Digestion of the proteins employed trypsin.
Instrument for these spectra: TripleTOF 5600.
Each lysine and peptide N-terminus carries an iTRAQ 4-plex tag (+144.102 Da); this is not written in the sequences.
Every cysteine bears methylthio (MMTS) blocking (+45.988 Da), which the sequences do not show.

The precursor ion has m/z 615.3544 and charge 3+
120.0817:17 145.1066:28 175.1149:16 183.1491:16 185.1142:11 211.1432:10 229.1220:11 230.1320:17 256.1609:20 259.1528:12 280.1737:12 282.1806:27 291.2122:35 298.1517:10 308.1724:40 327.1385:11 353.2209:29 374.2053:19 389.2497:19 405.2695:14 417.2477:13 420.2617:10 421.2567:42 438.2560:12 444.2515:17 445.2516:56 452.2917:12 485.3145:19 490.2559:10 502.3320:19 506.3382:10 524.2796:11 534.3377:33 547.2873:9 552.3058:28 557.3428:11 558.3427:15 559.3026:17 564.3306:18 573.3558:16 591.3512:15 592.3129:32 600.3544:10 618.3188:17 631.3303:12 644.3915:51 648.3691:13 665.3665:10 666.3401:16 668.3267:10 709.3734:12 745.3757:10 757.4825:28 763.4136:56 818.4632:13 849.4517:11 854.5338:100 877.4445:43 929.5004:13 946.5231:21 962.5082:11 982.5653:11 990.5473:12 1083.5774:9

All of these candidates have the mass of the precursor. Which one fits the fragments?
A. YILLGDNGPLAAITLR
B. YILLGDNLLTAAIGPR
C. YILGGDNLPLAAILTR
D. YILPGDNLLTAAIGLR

Select C (YILGGDNLPLAAILTR). Match counts for b and y ions: 8 for A, 3 for B, 11 for C and 3 for D.

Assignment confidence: 99%
Ions assigned: 175.1149 [y1] | 280.1737 [a1] | 282.1806 [int(PLA)] | 308.1724 [b1] | 389.2497 [y3] | 421.2567 [b2] | 485.3145 [y4-NH3] | 502.3320 [y4] | 506.3382 [a3] | 534.3377 [b3] | 573.3558 [b4-H2O] | 591.3512 [b4] | 648.3691 [b5] | 757.4825 [y7] | 763.4136 [b6] | 849.4517 [a7] | 854.5338 [y8] | 877.4445 [b7] | 990.5473 [b8]